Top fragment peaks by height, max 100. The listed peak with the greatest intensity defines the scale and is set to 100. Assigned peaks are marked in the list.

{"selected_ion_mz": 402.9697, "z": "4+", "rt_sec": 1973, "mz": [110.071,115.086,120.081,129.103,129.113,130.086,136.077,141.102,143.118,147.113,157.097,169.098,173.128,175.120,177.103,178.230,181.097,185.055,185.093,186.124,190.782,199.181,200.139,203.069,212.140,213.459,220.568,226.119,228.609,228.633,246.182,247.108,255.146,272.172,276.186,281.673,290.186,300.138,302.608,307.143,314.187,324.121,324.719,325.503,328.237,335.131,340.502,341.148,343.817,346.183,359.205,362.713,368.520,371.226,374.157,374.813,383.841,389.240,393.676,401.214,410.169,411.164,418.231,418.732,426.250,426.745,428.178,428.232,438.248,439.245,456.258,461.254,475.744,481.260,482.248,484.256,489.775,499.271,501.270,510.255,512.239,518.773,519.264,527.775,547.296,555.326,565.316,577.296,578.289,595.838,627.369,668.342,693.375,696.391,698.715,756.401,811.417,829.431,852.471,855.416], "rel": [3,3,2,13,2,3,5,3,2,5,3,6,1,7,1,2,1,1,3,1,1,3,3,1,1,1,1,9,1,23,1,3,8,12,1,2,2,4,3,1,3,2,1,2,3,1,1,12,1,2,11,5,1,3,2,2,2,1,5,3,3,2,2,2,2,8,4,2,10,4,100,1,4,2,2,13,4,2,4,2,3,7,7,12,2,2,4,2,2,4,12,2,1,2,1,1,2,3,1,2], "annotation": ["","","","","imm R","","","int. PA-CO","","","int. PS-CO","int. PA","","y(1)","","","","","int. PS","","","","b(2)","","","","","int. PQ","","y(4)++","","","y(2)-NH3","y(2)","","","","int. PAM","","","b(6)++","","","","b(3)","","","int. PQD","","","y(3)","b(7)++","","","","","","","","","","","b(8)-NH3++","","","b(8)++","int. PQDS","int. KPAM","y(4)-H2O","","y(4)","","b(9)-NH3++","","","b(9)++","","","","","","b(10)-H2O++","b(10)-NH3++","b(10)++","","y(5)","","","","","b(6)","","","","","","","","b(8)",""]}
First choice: KAKPAMPQDSVPSPR
Probability correct: 99%
Chemical formula: C69H117N21O21S
Share of listed intensity explained: 65%
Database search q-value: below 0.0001
Protein match: ATP-citrate synthase (Acly, Q3V117)
Protein positions: 469-483
Protein's organism: Mus musculus
Observed mass: 1607.850 Da
Order not shown by the fragments: K1-A2, P4-M6

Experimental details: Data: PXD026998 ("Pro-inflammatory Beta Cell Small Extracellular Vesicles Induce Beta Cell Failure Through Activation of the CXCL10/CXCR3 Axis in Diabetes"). Sampled organism(s): Mus musculus. Pelleted small EVs lysed in 2% SDS, BCA quantified, trypsin digested overnight; nanoLC-MS/MS on Orbitrap Fusion Lumos in data-dependent mode; MaxQuant/Andromeda search against mouse SwissProt, label-free with match between runs. The sample: strain: MIN6; material: small extracellular vesicles from beta cells; treatment: pro-inflammatory cytokines. The digestion used trypsin. Instrument = Orbitrap Fusion Lumos; fragmentation = HCD.